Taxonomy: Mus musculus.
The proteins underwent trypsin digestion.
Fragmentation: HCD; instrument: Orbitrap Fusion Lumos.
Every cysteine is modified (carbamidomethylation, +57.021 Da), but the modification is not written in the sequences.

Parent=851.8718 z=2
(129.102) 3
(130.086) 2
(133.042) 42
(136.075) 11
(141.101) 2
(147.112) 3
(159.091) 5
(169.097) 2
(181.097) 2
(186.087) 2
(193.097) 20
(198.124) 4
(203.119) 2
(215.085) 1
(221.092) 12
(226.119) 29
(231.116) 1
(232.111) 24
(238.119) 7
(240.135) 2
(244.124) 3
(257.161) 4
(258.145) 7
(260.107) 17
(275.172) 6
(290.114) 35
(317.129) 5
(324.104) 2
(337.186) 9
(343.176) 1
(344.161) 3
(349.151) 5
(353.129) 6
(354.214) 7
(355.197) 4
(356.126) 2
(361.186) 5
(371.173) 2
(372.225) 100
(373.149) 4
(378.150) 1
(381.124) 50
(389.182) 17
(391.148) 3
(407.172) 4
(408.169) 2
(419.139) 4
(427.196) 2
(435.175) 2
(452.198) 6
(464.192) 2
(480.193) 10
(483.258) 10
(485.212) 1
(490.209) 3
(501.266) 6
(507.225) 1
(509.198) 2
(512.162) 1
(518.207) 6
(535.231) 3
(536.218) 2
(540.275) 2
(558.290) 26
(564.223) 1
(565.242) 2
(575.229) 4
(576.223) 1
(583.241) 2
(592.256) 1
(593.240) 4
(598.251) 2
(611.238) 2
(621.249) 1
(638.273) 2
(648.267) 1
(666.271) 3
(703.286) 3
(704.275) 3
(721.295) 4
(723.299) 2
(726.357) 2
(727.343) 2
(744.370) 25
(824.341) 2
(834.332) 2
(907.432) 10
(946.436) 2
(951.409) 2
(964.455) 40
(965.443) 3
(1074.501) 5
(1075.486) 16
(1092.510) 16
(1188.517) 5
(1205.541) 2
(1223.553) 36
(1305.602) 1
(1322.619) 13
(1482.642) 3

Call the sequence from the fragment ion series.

Precursor: m/z 851.8718; charge: 2+; neutral mass: 1701.729 Da.

The y series is read from the C-terminus and starts from water plus a proton (19.018):
y1 147.112: +128.094 = K
y2 275.172: +128.060 = Q
y3 372.225: +97.053 = P
y4 501.266: +129.041 = E
y5 558.290: +57.024 = G
y6 744.370: +186.080 = W
y7 907.432: +163.062 = Y
y8 964.455: +57.023 = G
y9 1092.510: +128.055 = Q
y10 1223.553: +131.043 = M
y11 1322.619: +99.066 = V
y12 1482.642: +160.023 = C(+57.02)
Difference between MH+ and the last y ion: 220.09 = a gap (could be G + Y, in either order)

b ions: N-terminus first, starting mass one proton (1.007):
b2 221.092: +220.085 = a gap (could be G + Y, in either order)
b3 381.124: +160.032 = C(+57.02)
b4 480.193: +99.069 = V
b5 611.238: +131.045 = M

Together the steps give (220.085 Da)CVMQGYWGEPQK, with each open stretch written as its mass.

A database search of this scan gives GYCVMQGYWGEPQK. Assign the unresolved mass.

Gap 220.085 -> GY (220.085)
Calculated mass 1701.728 Da; observed 1701.729 Da.

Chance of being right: 99%
Fragment ions: 129.102 y1-H2O, 130.086 y1-NH3, 133.042 C(cam) immonium, 136.075 Y immonium, 147.112 y1, 159.091 W immonium, 186.087 internal-QG, 193.097 a2, 198.124 internal-PQ-CO, 221.092 b2, 226.119 internal-PQ, 231.116 internal-VM, 232.111 internal-CV-CO, 257.161 y2-H2O, 258.145 y2-NH3, 260.107 internal-CV, 275.172 y2, 317.129 internal-MQG, 324.104 internal-YC, 349.151 internal-QGY, 353.129 a3, 354.214 y3-H2O, 355.197 y3-NH3, 372.225 y3, 373.149 internal-WGE, 381.124 b3, 391.148 internal-CVM, 407.172 internal-GYW, 452.198 a4, 464.192 internal-GYWG, 480.193 b4, 483.258 y4-H2O, 501.266 y4, 535.231 internal-QGYW, 536.218 internal-YWGE, 540.275 y5-H2O, 558.290 y5, 583.241 a5, 611.238 b5, 726.357 y6-H2O, 727.343 y6-NH3, 744.370 y6, 907.432 y7, 946.436 y8-H2O, 964.455 y8, 1074.501 y9-H2O, 1075.486 y9-NH3, 1092.510 y9, 1205.541 y10-H2O, 1223.553 y10, 1305.602 y11-NH3, 1322.619 y11, 1482.642 y12